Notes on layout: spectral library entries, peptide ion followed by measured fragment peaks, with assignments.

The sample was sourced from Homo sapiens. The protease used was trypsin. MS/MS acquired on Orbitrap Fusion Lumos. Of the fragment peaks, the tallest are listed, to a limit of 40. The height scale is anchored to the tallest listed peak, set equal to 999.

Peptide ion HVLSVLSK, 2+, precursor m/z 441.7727
  (101.071;26)
  (102.055;27)
  (110.071;236) [imm(H)]
  (120.080;99)
  (129.102;110) [y1-H2O]
  (130.086;59) [y1-NH3]
  (136.075;30)
  (147.112;147) [y1]
  (155.117;57)
  (159.091;52)
  (175.118;59)
  (178.193;31)
  (181.108;225)
  (191.117;43)
  (203.121;85)
  (209.103;999)
  (209.139;84) [a2]
  (216.134;42) [y2-H2O]
  (234.144;172) [y2]
  (237.134;49) [b2]
  (244.165;88)
  (248.114;68)
  (267.149;72)
  (278.124;56)
  (294.181;32)
  (296.135;113)
  (296.196;35)
  (305.181;168)
  (314.145;79)
  (406.219;31)
  (407.206;35)
  (424.229;273)
  (425.259;40)
  (536.320;25) [b5]
  (538.344;38)
  (635.354;25)
  (646.411;49) [y6]
  (652.387;128)
  (665.336;47)
  (783.427;40)
Match confidence: 99%